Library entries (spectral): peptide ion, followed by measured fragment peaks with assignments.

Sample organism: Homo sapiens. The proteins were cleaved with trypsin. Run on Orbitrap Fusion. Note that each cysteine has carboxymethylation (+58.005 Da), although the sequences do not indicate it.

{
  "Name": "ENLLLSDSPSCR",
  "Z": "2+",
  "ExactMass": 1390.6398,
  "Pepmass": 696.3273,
  "mz": [110.071, 116.623, 119.455, 120.080, 123.621, 129.102, 136.075, 141.041, 147.113, 169.778, 173.466, 190.936, 226.082, 234.146, 244.093, 262.153, 311.172, 338.186, 339.167, 357.178, 359.166, 386.159, 470.261, 481.198, 481.279, 481.353, 520.222, 607.253, 615.414, 646.808, 681.955, 710.798, 722.281, 809.313, 822.318, 922.397, 1035.478],
  "ab": [6, 6, 6, 19, 6, 9, 8, 7, 11, 7, 18, 7, 17, 15, 43, 10, 23, 11, 33, 60, 9, 8, 14, 9, 11, 10, 19, 82, 10, 10, 12, 10, 21, 82, 10, 100, 35],
  "assignment": ["", "", "", "", "", "", "", "", "", "", "", "", "b2-H2O", "", "b2", "", "", "", "b3-H2O", "b3", "", "", "b4", "", "", "", "y4", "y5", "", "", "", "", "y6", "y7", "", "y8", "y9"]
}
Reliability: firm, 99%

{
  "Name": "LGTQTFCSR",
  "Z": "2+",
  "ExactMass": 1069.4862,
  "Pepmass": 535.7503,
  "mz": [120.081, 129.102, 147.113, 158.092, 159.076, 169.133, 171.113, 173.458, 173.469, 175.119, 183.113, 186.123, 197.128, 201.124, 204.134, 212.104, 215.139, 229.119, 230.113, 233.165, 234.124, 261.160, 262.151, 269.126, 275.172, 299.063, 332.198, 343.162, 366.699, 384.233, 391.172, 408.187, 411.662, 422.242, 423.169, 423.238, 439.278, 441.694, 461.196, 461.694, 467.274, 470.204, 480.299, 490.230, 512.785, 552.364, 570.236, 580.359, 645.354, 659.711, 671.286, 699.434, 760.379, 773.397, 782.331, 783.317, 799.350, 813.471, 841.473, 873.470, 900.390, 928.512, 956.491, 957.416],
  "ab": [23, 24, 13, 11, 8, 13, 9, 11, 61, 8, 12, 12, 8, 10, 32, 11, 8, 18, 14, 24, 14, 23, 25, 10, 83, 14, 10, 19, 9, 9, 16, 11, 21, 24, 25, 15, 24, 15, 8, 15, 16, 16, 10, 10, 10, 28, 39, 23, 16, 9, 100, 19, 18, 11, 14, 9, 29, 28, 13, 15, 13, 16, 12, 54],
  "assignment": ["immonium F", "", "", "y1-NH3", "", "", "b2", "", "", "y1", "", "", "", "", "", "", "", "", "", "", "", "", "y2", "", "", "", "", "", "", "", "y6-H2O^2", "", "", "", "y3", "", "", "y7-H2O^2", "", "", "", "y8-H2O^2", "", "", "", "", "y4", "", "", "", "y5", "", "", "", "", "", "y6", "", "", "", "y7", "", "", "y8"]
}
Reliability: firm, 99%

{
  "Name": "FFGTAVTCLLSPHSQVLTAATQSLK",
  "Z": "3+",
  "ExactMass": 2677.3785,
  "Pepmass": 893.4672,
  "mz": [114.619, 120.081, 120.923, 135.504, 136.076, 138.654, 147.113, 147.383, 152.673, 173.458, 173.472, 173.505, 179.789, 186.911, 187.083, 193.683, 212.104, 230.115, 235.120, 267.149, 284.161, 288.136, 295.113, 295.145, 312.869, 313.565, 347.231, 352.165, 359.174, 376.153, 483.761, 483.859, 488.423, 506.248, 576.343, 578.298, 605.321, 683.382, 692.394, 692.888, 718.408, 740.913, 784.422, 819.460, 840.966, 898.016, 932.538, 978.021, 1028.543, 1031.604, 1078.077, 1078.578, 1113.602, 1114.095, 1164.613, 1192.632, 1246.708, 1247.704, 1480.810, 1481.841, 1567.866],
  "ab": [1, 28, 2, 2, 2, 2, 2, 2, 2, 4, 100, 6, 2, 2, 2, 2, 4, 2, 4, 25, 3, 4, 2, 12, 3, 2, 3, 5, 4, 3, 3, 4, 3, 3, 4, 4, 4, 4, 6, 6, 4, 14, 8, 8, 5, 4, 6, 6, 16, 3, 5, 9, 4, 6, 4, 8, 5, 5, 9, 7, 3],
  "assignment": ["", "immonium F", "", "", "", "", "y1", "", "", "", "", "", "", "", "", "", "internal TQ-H2O", "internal TQ", "internal PH", "a2", "", "", "", "b2", "", "", "y3", "b3", "", "internal TCL", "", "", "", "b5-H2O", "y5", "", "", "y13-H2O^2", "y13^2", "", "y7", "y14^2", "y15^2", "y8", "y16^2", "", "y9", "y18^2", "y19^2", "y10", "y20^2", "y20^2 iso1", "y21^2", "y21^2 iso1", "", "y23^2", "y12", "y12 iso1", "y14", "", "y15"]
}
Reliability: firm, 99%